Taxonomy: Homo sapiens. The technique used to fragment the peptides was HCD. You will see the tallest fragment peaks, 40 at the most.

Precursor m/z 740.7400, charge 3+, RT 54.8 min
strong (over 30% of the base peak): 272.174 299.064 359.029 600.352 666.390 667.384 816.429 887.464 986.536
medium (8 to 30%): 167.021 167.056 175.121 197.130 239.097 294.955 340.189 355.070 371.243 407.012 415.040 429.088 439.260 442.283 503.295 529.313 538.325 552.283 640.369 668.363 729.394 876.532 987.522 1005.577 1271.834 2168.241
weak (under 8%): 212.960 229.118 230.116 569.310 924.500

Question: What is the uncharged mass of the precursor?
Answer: It is 2219.198 Da, since (m/z − 1.00728) × 3 gives that value.

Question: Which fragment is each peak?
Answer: y(1) 175.121; y(2) 272.174; y(3) 371.243; y(4) 442.283; y(5) 529.313; y(6) 600.352; y(7) 729.394; y(8) 816.429; y(9) 887.464; y(10) 986.536; b(2) 197.130; b(4) 439.260; b(5) 538.325; b(6) 666.390; b(8) 876.532; b(9) 1005.577; int EV 229.118; int TQ 230.116; int PLE 340.189; int PLETQV 668.363

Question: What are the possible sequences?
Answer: PVLEVQPLETQVASEASAVPR
Probability correct: 99%